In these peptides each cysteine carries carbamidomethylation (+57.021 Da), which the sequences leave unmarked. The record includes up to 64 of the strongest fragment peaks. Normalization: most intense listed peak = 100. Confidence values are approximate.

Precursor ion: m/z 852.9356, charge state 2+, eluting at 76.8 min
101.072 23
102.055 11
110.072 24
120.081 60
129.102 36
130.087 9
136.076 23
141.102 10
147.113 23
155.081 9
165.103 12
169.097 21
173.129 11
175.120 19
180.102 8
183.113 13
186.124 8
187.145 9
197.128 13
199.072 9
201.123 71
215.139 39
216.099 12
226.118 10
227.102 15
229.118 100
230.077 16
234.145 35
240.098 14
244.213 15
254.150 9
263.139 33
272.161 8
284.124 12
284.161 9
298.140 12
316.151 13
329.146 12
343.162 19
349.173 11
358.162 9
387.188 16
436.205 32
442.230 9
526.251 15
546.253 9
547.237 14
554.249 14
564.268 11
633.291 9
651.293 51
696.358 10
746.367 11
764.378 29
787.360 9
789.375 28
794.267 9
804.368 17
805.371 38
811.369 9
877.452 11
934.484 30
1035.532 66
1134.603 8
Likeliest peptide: VELDNVTGLLSQSDSK
Estimated probability: 99%
Modifications: none | Theoretical neutral mass: 1703.8578 Da | Error: -0.7 ppm | Explained intensity: 55% | Source protein: Myosin-9 (MYH9, P35579) | Organism: Homo sapiens | Order not fixed by the main ion series: V1-E2, L3-N5, G8-L9
Peak annotations: 147.113 -> y1 | 234.145 -> y2 | 349.173 -> y3 | 436.205 -> y4 | 564.268 -> y5 | 651.293 -> y6 | 764.378 -> y7 | 934.484 -> y9 | 1035.532 -> y10 | 1134.603 -> y11 | 229.118 -> b2 | 129.102 -> y1-H2O | 130.087 -> y1-NH3 | 546.253 -> y5-H2O | 547.237 -> y5-NH3 | 633.291 -> y6-H2O | 746.367 -> y7-H2O | 554.249 -> b5-NH3 | 201.123 -> a2 | 216.099 -> internal-SQ | 230.077 -> internal-DN | 254.150 -> internal-TGL-H2O | 272.161 -> internal-TGL | 329.146 -> internal-DNV | 343.162 -> internal-LDN | 358.162 -> internal-ELD | 442.230 -> internal-LDNV | 101.072 -> imm(Q) | 102.055 -> imm(E)

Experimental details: The sample under study is from Homo sapiens. Experimental condition: material: primary macrophages; treatment: influenza A virus infection (H3N2 Udorn); time: 6 h; extract: phosphopeptide enrichment (iron affinity); method: Q Exactive positive DDA top10 HCD, 110 min gradient. Fragmented using HCD.